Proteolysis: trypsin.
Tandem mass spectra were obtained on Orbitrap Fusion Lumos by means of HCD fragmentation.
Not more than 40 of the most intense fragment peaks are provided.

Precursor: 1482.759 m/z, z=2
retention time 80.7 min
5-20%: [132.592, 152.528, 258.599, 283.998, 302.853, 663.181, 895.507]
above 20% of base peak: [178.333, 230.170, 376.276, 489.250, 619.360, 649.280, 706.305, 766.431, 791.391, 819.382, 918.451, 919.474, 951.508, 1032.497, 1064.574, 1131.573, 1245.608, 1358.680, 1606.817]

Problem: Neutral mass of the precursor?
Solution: Subtract 1.00728 from the m/z and multiply the result by 2: 2963.503 Da.

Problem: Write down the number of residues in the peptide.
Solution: It contains 26 residues.

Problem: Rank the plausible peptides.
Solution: [TMT6plex]-GSDC[Carbamidomethyl]GIVNVNIPTSGAEIGGAFGGEK[TMT6plex] 99%

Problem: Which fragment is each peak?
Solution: 230.170 tag ion, 376.276 y1, 489.250 b3, 619.360 y4, 649.280 b4, 706.305 b5, 766.431 y5, 791.391 a6, 819.382 b6, 918.451 b7, 951.508 y8, 1032.497 b8, 1064.574 y9, 1131.573 b9, 1245.608 b10, 1358.680 b11, 1606.817 y15

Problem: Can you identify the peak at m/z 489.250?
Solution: The m/z 489.250 peak is b3, meaning the first 3 residues (GSD), charge 1+.

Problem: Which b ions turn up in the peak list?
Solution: b3, b4, b5, b6, b7, b8, b9, b10 and b11.

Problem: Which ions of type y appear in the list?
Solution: y1, y4, y5, y8, y9 and y15.

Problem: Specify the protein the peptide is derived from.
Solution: Alpha-aminoadipic semialdehyde dehydrogenase (ALDH7A1, P49419), residues 475 to 500.